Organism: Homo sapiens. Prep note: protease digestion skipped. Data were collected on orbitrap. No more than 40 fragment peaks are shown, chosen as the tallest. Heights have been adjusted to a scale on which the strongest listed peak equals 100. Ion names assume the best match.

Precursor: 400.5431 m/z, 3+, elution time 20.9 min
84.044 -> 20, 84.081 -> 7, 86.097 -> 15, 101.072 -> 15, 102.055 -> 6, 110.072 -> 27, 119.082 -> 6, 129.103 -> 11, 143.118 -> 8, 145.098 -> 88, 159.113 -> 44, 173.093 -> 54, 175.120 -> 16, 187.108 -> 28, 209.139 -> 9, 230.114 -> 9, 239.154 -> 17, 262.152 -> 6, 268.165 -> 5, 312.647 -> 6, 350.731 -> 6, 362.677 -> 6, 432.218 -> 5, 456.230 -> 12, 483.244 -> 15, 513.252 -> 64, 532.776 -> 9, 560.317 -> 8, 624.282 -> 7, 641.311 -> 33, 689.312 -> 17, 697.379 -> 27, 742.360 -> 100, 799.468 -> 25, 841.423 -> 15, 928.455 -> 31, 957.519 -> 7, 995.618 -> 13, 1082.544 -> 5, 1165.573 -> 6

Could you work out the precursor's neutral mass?
The calculation (m/z − 1.00728) × 3 returns 1198.607 Da.

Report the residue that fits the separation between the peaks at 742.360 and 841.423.
Here the gap is 99.063, a match for valine (V) with its residue mass of 99.068.

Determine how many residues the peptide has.
12 residues in total.

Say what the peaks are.
immonium Q-NH3 = 84.04, immonium Q = 101.07, immonium H = 110.07, a2 = 145.10, int. VS-CO = 159.11, b2 = 173.09, y1 = 175.12, int. VS = 187.11, int. TQ = 230.11, y2 = 262.15, y6-NH3 2+ = 312.65, y7-H2O 2+ = 362.68, y4 = 456.23, y5 = 513.25, y6-NH3 = 624.28, y6 = 641.31, y7 = 742.36, y8 = 841.42, y9 = 928.46

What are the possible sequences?
TAVSVTQGGHSR
How sure: near certain
Alternatives: none

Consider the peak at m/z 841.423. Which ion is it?
The signal at m/z 841.423 corresponds to y8, namely the last 8 residues (VTQGGHSR), charge 1+.

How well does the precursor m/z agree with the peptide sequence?
Expected m/z 400.5424; deviation +1.7 ppm.